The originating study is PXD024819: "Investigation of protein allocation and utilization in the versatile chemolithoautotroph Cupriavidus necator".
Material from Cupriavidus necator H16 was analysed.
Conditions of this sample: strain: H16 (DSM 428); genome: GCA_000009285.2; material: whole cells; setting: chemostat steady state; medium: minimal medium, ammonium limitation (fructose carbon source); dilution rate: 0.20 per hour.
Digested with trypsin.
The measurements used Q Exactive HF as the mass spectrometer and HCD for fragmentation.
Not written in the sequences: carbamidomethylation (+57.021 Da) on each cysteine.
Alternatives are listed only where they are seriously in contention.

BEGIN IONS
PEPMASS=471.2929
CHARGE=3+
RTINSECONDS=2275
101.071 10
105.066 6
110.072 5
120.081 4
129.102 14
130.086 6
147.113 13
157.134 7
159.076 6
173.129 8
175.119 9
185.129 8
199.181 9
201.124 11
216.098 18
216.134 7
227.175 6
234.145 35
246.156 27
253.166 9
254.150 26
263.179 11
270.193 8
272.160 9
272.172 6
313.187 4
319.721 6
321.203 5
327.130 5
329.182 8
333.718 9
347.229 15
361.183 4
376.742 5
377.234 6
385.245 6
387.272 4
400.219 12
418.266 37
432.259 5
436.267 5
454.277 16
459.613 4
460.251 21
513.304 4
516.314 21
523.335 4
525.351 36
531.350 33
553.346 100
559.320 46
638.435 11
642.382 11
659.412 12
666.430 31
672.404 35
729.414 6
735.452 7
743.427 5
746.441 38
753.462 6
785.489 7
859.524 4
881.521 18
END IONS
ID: LRPSVLSQIAISK, probability 99%
PTMs: none
Calculated mass: 1410.8558 Da
Mass error: +0.7 ppm
Matched intensity: 71%
Cleavages seen: 10 of 12
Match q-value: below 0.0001
From protein: Serine protein kinase (prkA, Q0K3C7)
Position in protein: 195-207
Species: Cupriavidus necator
Explained peaks:
mz,ion
147.113,y1
234.145,y2
347.229,y3
418.266,y4
531.350,y5
659.412,y6
746.441,y7
859.524,y8
270.193,b2
454.277,b4
553.346,b5
666.430,b6
333.718,b6^2
753.462,b7
377.234,b7^2
881.521,b8
129.102,y1-H2O
130.086,y1-NH3
216.134,y2-H2O
201.124,y4-NH3^2
642.382,y6-NH3
321.203,y6-H2O^2
729.414,y7-NH3
253.166,b2-NH3
175.119,b3-H2O^2
436.267,b4-H2O
735.452,b7-H2O
432.259,b8-H2O^2
525.351,a5
638.435,a6
157.134,int IA-CO
185.129,int IA
216.098,int SQ
254.150,int AIS-H2O
272.160,int AIS
313.187,int QIA
329.182,int LSQ
385.245,int IAIS
400.219,int SQIA
101.071,immonium Q